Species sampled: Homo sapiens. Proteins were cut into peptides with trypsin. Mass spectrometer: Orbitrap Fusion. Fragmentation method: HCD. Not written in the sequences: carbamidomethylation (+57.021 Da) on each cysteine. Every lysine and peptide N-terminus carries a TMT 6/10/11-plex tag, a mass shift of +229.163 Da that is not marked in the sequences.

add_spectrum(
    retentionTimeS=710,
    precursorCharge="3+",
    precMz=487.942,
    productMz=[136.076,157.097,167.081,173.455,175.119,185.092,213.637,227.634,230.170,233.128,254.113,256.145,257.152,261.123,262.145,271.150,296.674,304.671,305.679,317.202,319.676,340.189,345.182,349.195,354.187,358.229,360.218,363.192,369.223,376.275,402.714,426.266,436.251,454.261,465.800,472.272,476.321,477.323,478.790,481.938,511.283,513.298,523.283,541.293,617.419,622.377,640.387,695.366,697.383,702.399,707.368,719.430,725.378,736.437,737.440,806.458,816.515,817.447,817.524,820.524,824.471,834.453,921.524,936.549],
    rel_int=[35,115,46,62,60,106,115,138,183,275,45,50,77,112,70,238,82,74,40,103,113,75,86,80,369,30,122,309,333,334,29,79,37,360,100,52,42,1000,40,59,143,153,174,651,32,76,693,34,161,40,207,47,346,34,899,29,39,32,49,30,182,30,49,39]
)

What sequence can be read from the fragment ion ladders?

The precursor m/z of 487.942 at charge 3+ translates to a neutral mass of 1460.804 Da.

y series, read from the C-terminus, starting from water plus a proton (19.018):
y1 376.275: +357.257 = K(+229.16)
y2 477.323: +101.048 = T
y3 640.387: +163.064 = Y
y4 737.440: +97.053 = P
y5 824.471: +87.031 = S
y6 921.524: +97.053 = P
Delta (MH+ - last y): 540.29 = a stretch that the mass alone does not identify

The b-ion series, read from the N-terminus, with a start of 1.007 (one proton):
b1 317.202: +316.195 = S with the terminal +229.16
b2 454.261: +137.059 = H
b3 541.293: +87.032 = S
b5 725.378: +184.085 = a mass that would fit P + S

Spectrum assigned to SHSPSPYTK (calc. 1460.803 Da).

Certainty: 99%
Fragment assignments: 136.076 (imm Y), 157.097 (internal SP-28), 167.081 (internal SP-18), 185.092 (internal SP), 227.634 (b(2)^2+), 230.170 (cleaved tag), 233.128 (internal PY-28), 261.123 (internal PY), 262.145 (b(3)-18^2+), 271.150 (b(3)^2+), 317.202 (b(1)), 319.676 (b(4)^2+), 354.187 (b(5)-18^2+), 360.218 (y(4)-18^2+), 363.192 (b(5)^2+), 369.223 (y(4)^2+), 376.275 (y(1)), 402.714 (b(6)-18^2+), 426.266 (a(2)), 436.251 (b(2)-18), 454.261 (b(2)), 477.323 (y(2)), 481.938 (p-18^3+), 513.298 (a(3)), 523.283 (b(3)-18), 541.293 (b(3)), 622.377 (y(3)-18), 640.387 (y(3)), 697.383 (a(5)), 707.368 (b(5)-18), 719.430 (y(4)-18), 725.378 (b(5)), 737.440 (y(4)), 806.458 (y(5)-18), 824.471 (y(5)), 921.524 (y(6))